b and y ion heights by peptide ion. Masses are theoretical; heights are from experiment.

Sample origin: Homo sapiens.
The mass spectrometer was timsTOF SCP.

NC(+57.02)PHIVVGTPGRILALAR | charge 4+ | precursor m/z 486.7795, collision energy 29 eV
<peaks>
359.240   698 <y3>
430.277   442 <y4>
483.814   686 <y9^2>
543.361   709 <y5>
562.849   523 <y11^2>
612.383   802 <y12^2>
622.277   907 <b5>
656.445   337 <y6>
661.917   686 <y13^2>
718.459   640 <y14^2>
786.988   1000 <y15^2>
</peaks>

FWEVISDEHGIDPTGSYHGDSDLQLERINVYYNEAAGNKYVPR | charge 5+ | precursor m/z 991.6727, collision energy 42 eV
<peaks>
272.172   500 <y2>
334.155   561 <b2>
371.240   988 <y3>
452.754   622 <y8^2>
463.198   732 <b3>
488.272   488 <y9^2>
534.303   720 <y4>
562.266   500 <b4>
609.815   805 <y11^2>
662.398   732 <y5>
675.350   671 <b5>
691.347   463 <y12^2>
776.441   463 <y6>
822.412   829 <y14^2>
833.463   1000 <y7>
877.409   817 <b7>
904.500   500 <y8>
975.537   342 <y9>
1006.452   829 <b8>
1035.963   585 <b18^2>
</peaks>

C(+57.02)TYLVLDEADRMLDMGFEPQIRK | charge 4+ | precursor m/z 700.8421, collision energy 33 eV
<peaks>
262.086   311 <b2>
321.208   554 <y5^2>
385.730   399 <y6^2>
416.298   207 <y3>
425.149   373 <b3>
487.775   301 <y8^2>
538.233   47 <b4>
544.357   394 <y4>
553.295   389 <y9^2>
637.301   119 <b5>
641.409   1000 <y5>
667.350   332 <y11^2>
668.814   430 <b11^2>
732.871   321 <y12^2>
770.452   477 <y6>
810.921   373 <y13^2>
868.435   249 <y14^2>
903.953   378 <y15^2>
974.542   181 <y8>
1105.582   135 <y9>
1132.064   249 <y19^2>
1320.662   130 <y22^2>
</peaks>